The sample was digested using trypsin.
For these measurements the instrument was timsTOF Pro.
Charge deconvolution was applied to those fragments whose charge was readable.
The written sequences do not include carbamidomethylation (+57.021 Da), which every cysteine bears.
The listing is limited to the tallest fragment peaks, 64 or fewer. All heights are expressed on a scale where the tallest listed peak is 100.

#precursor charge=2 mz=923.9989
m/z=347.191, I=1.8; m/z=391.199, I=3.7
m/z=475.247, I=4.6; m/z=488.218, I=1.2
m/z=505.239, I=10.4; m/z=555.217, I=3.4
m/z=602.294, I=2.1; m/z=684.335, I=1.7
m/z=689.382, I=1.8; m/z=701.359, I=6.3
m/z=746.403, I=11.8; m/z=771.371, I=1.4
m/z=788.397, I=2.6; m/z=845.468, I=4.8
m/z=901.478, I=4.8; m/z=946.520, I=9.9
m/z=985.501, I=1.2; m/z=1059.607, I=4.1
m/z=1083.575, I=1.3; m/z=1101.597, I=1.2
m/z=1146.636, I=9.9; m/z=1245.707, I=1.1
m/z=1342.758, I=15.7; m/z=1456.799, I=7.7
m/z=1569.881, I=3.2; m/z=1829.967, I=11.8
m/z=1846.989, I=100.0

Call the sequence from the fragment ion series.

The precursor, m/z 923.9989 with charge state 2+, has neutral mass 1845.983 Da.

Reading the y ions from the C-terminus, with water plus a proton (19.018) as the start:
y 347.191: +328.173 = a stretch of undetermined residues
y 475.247: +128.056 = Q
y 689.382: +214.135 = a gap consistent with L/I + T
y 746.403: +57.021 = G
y 845.468: +99.065 = V
y 946.520: +101.052 = T
y 1059.607: +113.087 = L/I
y 1146.636: +87.029 = S
y 1245.707: +99.071 = V
y 1342.758: +97.051 = P
y 1456.799: +114.041 = N
y 1569.881: +113.082 = L/I
Delta mass, final y ion to intact peptide (MH+): 277.11 = a gap consistent with N + Y

b ions: N-terminus first, starting mass one proton (1.007):
b 391.199: +390.192 = a stretch of undetermined residues
b 505.239: +114.040 = N
b 602.294: +97.055 = P
b 701.359: +99.065 = V
b 788.397: +87.038 = S
b 901.478: +113.081 = L/I
b 1101.597: +200.119 = a gap consistent with L/I + S, or T + V

Reading, N- to C-terminus: {277.11}LNPVSLTVG{214.135}Q{328.173} (unresolved stretches are given as masses). Any L could be I.

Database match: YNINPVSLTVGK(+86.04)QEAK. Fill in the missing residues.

YN weighs 277.106, for the gap of 277.11.
K(+86.04) weighs 214.132, for the gap of 214.135.
EAK weighs 328.175, for the gap of 328.173.
Whole peptide: calculated 1845.984 Da, measured 1845.983.

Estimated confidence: fairly high
Assignments:
| m/z | ion |
|---|---|
| 347.191 | y3 |
| 391.199 | b3 |
| 475.247 | y4 |
| 488.218 | b4-NH3 |
| 505.239 | b4 |
| 602.294 | b5 |
| 684.335 | b6-NH3 |
| 689.382 | y5 |
| 701.359 | b6 |
| 746.403 | y6 |
| 771.371 | b7-NH3 |
| 788.397 | b7 |
| 845.468 | y7 |
| 901.478 | b8 |
| 946.520 | y8 |
| 985.501 | b9-NH3 |
| 1059.607 | y9 |
| 1083.575 | b10-H2O |
| 1101.597 | b10 |
| 1146.636 | y10 |
| 1245.707 | y11 |
| 1342.758 | y12 |
| 1456.799 | y13 |
| 1569.881 | y14 |
| 1846.989 | p |